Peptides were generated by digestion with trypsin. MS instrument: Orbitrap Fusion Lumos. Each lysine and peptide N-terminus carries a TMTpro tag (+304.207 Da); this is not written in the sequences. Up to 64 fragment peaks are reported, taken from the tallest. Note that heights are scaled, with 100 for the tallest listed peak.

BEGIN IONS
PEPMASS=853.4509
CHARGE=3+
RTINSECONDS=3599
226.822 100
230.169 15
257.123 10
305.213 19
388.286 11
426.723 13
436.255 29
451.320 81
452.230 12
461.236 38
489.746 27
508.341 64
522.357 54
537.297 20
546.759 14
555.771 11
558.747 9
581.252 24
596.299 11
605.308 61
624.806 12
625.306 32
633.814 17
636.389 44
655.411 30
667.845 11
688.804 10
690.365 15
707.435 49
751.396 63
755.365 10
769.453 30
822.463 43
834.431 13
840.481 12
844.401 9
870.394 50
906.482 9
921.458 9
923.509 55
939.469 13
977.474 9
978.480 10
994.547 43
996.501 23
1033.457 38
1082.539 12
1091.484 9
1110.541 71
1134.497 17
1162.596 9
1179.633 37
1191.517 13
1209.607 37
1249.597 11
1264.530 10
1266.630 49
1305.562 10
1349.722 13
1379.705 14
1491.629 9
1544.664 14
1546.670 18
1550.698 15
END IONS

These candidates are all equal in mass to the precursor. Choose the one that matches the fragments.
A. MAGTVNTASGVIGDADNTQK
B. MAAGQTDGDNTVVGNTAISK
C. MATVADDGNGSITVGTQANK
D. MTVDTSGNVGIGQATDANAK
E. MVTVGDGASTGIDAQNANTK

D.

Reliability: almost certain, 99%
Fragment assignments: y1+ at 451.320, y2+ at 522.357, y4+ at 707.435, y5+ at 822.463, y6+ at 923.509, y7+ at 994.547, y9+ at 1179.633, y11+ at 1349.722, b1+ at 436.255, b2+ at 537.297, b4+ at 751.396, b6+ at 939.469, b7+ at 996.501, b8+ at 1110.541, b9+ at 1209.607, b10+ at 1266.630, b11+ at 1379.705, y6-NH3+ at 906.482, y9-NH3+ at 1162.596, b5-H2O+ at 834.431, b6-H2O+ at 921.458, b7-H2O+ at 978.480, b10-NH3+ at 1249.597, a8+ at 1082.539, GQA internal at 257.123, intact tag at 305.213